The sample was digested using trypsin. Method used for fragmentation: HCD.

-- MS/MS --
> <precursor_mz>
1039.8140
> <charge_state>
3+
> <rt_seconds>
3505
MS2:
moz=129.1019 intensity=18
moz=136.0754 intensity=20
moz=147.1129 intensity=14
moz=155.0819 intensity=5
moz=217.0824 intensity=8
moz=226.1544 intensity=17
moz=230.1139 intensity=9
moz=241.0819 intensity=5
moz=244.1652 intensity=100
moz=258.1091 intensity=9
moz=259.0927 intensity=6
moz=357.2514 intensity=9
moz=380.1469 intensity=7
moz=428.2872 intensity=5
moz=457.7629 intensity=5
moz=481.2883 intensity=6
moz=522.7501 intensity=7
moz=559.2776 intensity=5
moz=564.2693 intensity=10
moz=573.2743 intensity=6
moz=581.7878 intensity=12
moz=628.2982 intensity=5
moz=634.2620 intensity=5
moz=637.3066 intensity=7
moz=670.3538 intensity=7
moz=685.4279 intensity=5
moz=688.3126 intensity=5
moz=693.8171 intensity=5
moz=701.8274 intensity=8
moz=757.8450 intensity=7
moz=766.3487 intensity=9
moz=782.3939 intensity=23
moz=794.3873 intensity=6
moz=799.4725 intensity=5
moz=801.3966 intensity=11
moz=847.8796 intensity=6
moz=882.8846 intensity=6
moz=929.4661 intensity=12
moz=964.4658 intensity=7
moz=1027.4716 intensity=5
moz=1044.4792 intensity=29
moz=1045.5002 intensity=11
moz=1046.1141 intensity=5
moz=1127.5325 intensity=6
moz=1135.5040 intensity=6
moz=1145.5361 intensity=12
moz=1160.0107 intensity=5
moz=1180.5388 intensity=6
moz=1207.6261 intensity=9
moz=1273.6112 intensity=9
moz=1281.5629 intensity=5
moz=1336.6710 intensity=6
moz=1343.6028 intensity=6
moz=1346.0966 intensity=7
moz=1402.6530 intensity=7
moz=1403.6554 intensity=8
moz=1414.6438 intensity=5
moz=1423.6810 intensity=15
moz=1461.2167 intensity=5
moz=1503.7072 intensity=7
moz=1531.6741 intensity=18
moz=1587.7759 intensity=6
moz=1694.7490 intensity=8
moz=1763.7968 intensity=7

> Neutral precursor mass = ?
Multiplying (m/z − 1.00728) by 3 gives a neutral mass of 3116.420 Da.

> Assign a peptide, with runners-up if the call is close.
{"GPLGRWDFDTQEEYSEYMNNKEALPK": "99%"}

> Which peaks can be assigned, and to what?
{"147.1129": "y1 +K", "244.1652": "y2 +P", "357.2514": "y3 +L", "428.2872": "y4 +A", "685.4279": "y6 +KE", "799.4725": "y7 +N", "1207.6261": "y10 +YMN", "1336.6710": "y11 +E", "1423.6810": "y12 +S", "155.0819": "b2 +GP", "481.2883": "b5 +LGR", "782.3939": "b7 +WD", "929.4661": "b8 +F", "1044.4792": "b9 +D", "522.7501": "b9^2", "1145.5361": "b10 +T", "573.2743": "b10^2", "1273.6112": "b11 +Q", "637.3066": "b11^2", "1402.6530": "b12 +E", "701.8274": "b12^2", "1531.6741": "b13 +E", "766.3487": "b13^2", "1694.7490": "b14 +Y", "847.8796": "b14^2", "129.1019": "y1-H2O", "226.1544": "y2-H2O", "1160.0107": "y19-NH3^2", "1027.4716": "b9-NH3", "1127.5325": "b10-H2O", "564.2693": "b10-H2O^2", "628.2982": "b11-H2O^2", "757.8450": "b13-NH3^2", "1763.7968": "b15-H2O", "882.8846": "b15-NH3^2", "217.0824": "internal DT", "230.1139": "internal TQ", "241.0819": "internal EE-H2O", "258.1091": "internal QE", "259.0927": "internal EE", "380.1469": "internal EYS", "136.0754": "Y immonium", "1403.6554": "b12 isotope"}